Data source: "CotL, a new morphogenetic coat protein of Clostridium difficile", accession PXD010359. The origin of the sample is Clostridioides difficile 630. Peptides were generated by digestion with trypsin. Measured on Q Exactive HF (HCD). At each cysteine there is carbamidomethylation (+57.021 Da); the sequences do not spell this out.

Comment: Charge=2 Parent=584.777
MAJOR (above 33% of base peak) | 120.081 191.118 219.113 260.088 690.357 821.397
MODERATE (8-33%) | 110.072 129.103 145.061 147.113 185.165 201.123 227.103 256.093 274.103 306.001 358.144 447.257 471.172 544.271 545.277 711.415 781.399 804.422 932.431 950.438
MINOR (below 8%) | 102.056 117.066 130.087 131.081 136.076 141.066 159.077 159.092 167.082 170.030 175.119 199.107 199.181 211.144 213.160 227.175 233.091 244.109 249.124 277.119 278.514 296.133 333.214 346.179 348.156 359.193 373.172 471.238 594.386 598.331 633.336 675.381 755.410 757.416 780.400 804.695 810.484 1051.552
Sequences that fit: {"AFEMGWNSVK": "99%"}
Formula: C53H77N13O15S; Explained intensity: 51%; From protein: Radical SAM-superfamily protein (CD630_11580, Q18B18); Taxon: Clostridioides difficile; Measured neutral mass: 1167.539 Da; Order not fixed by the main ion series: A1-F2, S8-V9
Peak assignments:
102.056: Imm-E
120.081: Imm-F
129.103: y1-H2O
130.087: y1-NH3
147.113: y1
159.092: Imm-W
191.118: a2
219.113: b2
244.109: internal GW
249.124: internal FE-CO
277.119: internal FE
333.214: y3
348.156: b3
447.257: y4
633.336: y5
690.357: y6
821.397: y7
932.431: y8-H2O
950.438: y8